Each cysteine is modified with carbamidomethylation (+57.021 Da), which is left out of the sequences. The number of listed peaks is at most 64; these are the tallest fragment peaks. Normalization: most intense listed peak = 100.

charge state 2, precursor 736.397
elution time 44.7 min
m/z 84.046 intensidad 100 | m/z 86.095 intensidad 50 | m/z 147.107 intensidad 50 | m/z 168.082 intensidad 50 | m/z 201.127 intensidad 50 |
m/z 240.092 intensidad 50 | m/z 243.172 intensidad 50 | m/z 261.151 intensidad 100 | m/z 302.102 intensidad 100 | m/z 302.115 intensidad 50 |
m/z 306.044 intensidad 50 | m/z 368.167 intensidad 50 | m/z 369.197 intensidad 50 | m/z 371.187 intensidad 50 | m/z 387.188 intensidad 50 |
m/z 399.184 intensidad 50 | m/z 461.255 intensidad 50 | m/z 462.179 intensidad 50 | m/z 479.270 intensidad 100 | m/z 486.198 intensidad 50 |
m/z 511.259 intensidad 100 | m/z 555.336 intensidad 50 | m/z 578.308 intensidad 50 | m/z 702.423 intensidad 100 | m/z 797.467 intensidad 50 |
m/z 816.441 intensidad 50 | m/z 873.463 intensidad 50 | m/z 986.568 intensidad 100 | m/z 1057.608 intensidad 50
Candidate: DADIALGNAGITVNK, 45%; DADLALGNAGITVNK, 45%
Marked peaks (top candidate):
86.095  imm L/I
261.151  y2
302.102  b3
702.423  y7
873.463  y9
986.568  y10
1057.608  y11

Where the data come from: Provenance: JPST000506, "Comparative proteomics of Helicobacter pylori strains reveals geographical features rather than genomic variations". Recorded for this sample: organism: Helicobacter pylori. The proteins underwent trypsin digestion.